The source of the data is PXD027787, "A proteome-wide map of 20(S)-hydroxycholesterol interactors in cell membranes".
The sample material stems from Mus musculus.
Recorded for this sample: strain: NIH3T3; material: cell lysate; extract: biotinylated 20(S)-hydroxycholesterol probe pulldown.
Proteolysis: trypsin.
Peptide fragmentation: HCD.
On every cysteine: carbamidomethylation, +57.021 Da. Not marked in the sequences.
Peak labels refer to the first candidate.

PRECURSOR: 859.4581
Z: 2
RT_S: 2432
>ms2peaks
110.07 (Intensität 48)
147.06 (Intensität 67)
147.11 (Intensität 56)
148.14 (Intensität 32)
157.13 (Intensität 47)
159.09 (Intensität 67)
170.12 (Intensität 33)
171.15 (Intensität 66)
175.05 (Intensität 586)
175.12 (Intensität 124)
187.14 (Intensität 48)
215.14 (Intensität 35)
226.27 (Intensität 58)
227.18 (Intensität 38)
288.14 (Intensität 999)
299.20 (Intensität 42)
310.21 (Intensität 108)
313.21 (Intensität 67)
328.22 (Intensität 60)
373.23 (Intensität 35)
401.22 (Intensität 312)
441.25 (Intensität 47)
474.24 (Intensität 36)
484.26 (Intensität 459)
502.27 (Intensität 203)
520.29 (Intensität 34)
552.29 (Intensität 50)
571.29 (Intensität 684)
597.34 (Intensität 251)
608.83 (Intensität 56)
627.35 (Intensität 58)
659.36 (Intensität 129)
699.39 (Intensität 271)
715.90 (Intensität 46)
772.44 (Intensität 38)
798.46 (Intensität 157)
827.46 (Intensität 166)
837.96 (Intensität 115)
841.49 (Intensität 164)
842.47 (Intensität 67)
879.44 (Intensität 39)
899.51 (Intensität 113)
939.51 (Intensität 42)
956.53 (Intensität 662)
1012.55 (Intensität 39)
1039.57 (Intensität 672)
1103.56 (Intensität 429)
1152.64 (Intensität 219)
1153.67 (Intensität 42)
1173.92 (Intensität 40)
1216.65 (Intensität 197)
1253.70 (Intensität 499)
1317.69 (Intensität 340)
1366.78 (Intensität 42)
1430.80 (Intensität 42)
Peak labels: 288.14 b2 | 571.29 y5 | 1039.57 y10-CH4SO | 956.53 y9 | 175.05 b1 | 1253.70 y12-CH4SO | 484.26 b4-H2O | 1103.56 y10 | 1317.69 y12 | 401.22 b3 | 699.39 y6 | 597.34 b5-H2O | 502.27 b4 | 1216.65 y11 | 827.46 parent-CH4SO^2+ | 798.46 y7 | 659.36 y12^2+ | 175.12 y1 | 899.51 y8 | 310.21 int(LIT-H2O) | 147.06 a1 | 328.22 int(LIT) | 627.35 y12-CH4SO^2+ | 608.83 y11^2+ | 552.29 y10^2+ | 187.14 int(IT-CO) | 441.25 y8-H2O^2+ | 715.90 y13^2+ | 1366.78 y13-CH4SO | 939.51 y9-NH3 | 227.18 int(LI) | 772.44 y14^2+ | 474.24 y4 | 215.14 int(IT) | 373.23 a3 | 520.29 y10-CH4SO^2+
Peptide: [+43.0058]-MLITIM[+15.9949]GTVKPNANR
Reliability: probable
Modified residues: carbamylation on the N-terminus and oxidation on M6 | Calculated mass: 1716.9015 Da | Error: +0.1 ppm | Bond coverage: 12 of 14 | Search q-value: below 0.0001 | Source protein: Galectin-3 (Lgals3, P16110) | Order not fixed by the main ion series: N12-N14